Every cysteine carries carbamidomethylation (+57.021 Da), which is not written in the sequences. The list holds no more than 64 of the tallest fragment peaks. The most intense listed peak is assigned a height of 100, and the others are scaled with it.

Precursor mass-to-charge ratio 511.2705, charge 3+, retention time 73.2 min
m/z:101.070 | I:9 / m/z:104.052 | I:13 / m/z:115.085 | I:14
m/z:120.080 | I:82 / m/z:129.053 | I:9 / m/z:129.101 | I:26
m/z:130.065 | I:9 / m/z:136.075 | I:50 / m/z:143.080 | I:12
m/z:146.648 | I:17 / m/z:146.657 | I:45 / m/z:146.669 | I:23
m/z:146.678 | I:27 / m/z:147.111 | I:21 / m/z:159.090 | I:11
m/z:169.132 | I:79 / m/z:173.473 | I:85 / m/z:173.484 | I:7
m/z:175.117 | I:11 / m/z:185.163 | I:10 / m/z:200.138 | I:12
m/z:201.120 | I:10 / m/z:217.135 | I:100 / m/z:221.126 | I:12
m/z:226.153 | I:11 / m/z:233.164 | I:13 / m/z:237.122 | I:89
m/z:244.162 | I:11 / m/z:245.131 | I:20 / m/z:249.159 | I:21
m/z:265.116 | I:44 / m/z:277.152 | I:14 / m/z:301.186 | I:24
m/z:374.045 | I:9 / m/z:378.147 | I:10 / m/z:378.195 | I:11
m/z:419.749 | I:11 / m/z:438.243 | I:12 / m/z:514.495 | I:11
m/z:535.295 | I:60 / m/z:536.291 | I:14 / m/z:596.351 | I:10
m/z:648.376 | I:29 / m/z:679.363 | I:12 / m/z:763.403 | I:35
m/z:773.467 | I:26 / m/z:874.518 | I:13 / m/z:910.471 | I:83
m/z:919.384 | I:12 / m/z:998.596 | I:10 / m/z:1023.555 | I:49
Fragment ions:
ion	m/z
M immonium	104.052
F immonium	120.080
y_1-H2O	129.101
Y immonium	136.075
y_1	147.111
a_2	217.135
y_2-H2O	226.153
int TY-CO	237.122
y_2	244.162
b_2	245.131
int YL-CO	249.159
int TY	265.116
int YL	277.152
y_3	301.186
y_4	438.243
y_5	535.295
y_6	648.376
y_7	763.403
y_8	910.471
y_9	1023.555
Putative peptide: IMTYLFDLPHGPK, secure, 99%
Formula: C73H110N16O18S | Calculated monoisotopic mass: 1530.7905 Da | Mass error: -0.5 ppm | Share of listed intensity explained: 58% | Bonds covered: 10 of 12 | Protein match: Cytosolic purine 5'-nucleotidase (H4Q32_009274, A0ABQ8M4Q0) | Residues: 259-271 | Species: Labeo rohita | Observed mass: 1530.790 Da | Residues whose order the peaks leave open: I1-M2, T3-Y4

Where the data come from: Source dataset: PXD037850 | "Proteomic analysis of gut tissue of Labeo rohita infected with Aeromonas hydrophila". This one is from Labeo rohita. Sample conditions: material: intestine tissue; treatment: vehicle (PBS injection); time: 48 hours post infection. Digestion was done with trypsin. Acquisition: HCD on Orbitrap Fusion.